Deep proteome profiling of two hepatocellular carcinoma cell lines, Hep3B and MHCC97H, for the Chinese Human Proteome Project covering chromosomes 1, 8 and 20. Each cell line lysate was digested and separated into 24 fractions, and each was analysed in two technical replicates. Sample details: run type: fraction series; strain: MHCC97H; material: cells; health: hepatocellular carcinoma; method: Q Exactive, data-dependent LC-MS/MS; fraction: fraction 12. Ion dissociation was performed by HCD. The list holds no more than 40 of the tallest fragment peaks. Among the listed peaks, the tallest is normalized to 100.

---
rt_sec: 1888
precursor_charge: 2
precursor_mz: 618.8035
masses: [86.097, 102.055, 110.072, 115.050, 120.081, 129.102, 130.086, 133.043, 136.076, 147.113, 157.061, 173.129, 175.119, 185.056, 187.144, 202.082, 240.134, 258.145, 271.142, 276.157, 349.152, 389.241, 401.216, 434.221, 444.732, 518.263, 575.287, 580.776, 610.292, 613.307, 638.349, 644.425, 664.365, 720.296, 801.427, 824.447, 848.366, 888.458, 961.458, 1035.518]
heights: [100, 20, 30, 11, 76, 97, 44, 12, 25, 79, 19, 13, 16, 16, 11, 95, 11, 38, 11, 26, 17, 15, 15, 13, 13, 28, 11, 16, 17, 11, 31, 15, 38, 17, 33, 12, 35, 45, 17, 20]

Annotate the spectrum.
147.11 [y1 +K]; 276.16 [y2 +E]; 389.24 [y3 +I]; 664.37 [y5 +FQ]; 801.43 [y6 +H]; 401.22 [y6^2+]; 888.46 [y7 +S]; 444.73 [y7^2+]; 1035.52 [y8 +F]; 518.26 [y8^2+]; 575.29 [y9^2+ +N]; 202.08 [b2 +SN]; 349.15 [b3 +F]; 848.37 [b7]; 961.46 [b8 +I]; 129.10 [y1-H2O]; 130.09 [y1-NH3]; 258.15 [y2-H2O]; 185.06 [b2-NH3]; 610.29 [precursor-NH3^2+]; 86.10 [immonium L/I]; 102.06 [immonium E]; 110.07 [immonium H]; 120.08 [immonium F]

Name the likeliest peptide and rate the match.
{"SNFSHFQIEK": 0.99}

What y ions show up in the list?
y1, y2, y3, y5, y6, y7, y8 and y9.

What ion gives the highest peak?
m/z 86.097 represents immonium L/I, namely the immonium ion of leucine or isoleucine.